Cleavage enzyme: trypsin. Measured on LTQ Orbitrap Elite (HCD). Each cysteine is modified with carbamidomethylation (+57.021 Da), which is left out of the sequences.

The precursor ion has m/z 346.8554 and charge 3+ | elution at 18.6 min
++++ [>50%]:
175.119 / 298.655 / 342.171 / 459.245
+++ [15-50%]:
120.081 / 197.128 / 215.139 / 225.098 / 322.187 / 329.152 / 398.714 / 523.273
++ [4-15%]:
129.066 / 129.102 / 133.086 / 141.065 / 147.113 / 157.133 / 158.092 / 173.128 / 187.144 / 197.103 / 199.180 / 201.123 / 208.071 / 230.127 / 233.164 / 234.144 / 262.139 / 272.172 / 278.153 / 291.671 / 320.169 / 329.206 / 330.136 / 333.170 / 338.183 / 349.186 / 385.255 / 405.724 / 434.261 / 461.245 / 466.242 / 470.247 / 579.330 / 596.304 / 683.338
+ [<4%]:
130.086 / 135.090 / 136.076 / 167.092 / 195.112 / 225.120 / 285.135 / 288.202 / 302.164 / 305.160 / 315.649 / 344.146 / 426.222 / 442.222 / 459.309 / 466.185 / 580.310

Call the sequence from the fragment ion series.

Given a precursor m/z of 346.8554 and a charge of 3+, the neutral mass equals 1037.544 Da.

y series | from C-terminus | start H2O + H+ (19.018):
y1 175.119: +156.101 = R
y2 322.187: +147.068 = F
y3 459.245: +137.058 = H
y4 596.304: +137.059 = H
y5 683.338: +87.034 = S
Between the last y ion and the whole peptide (MH+): 355.21 = a gap, left open

From these steps alone: (355.21 Da)SHHFR.

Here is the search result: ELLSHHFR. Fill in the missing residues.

- ELL: calculated 355.211, observed 355.21
Calculated mass 1037.541 Da; observed 1037.544 Da.

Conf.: firm, 99%
What each peak is: 175.119 is y1 | 322.187 is y2 | 459.245 is y3 | 230.127 is y3 2+ | 596.304 is y4 | 298.655 is y4 2+ | 683.338 is y5 | 342.171 is y5 2+ | 398.714 is y6 2+ | 580.310 is b5 | 158.092 is y1-NH3 | 305.160 is y2-NH3 | 442.222 is y3-NH3 | 333.170 is y5-H2O 2+ | 225.120 is b2-H2O | 215.139 is a2 | 173.128 is int LS-CO | 197.103 is int SH-CO | 201.123 is int LS | 225.098 is int SH | 285.135 is int HF | 320.169 is int LSH-H2O | 338.183 is int LSH | 120.081 is imm F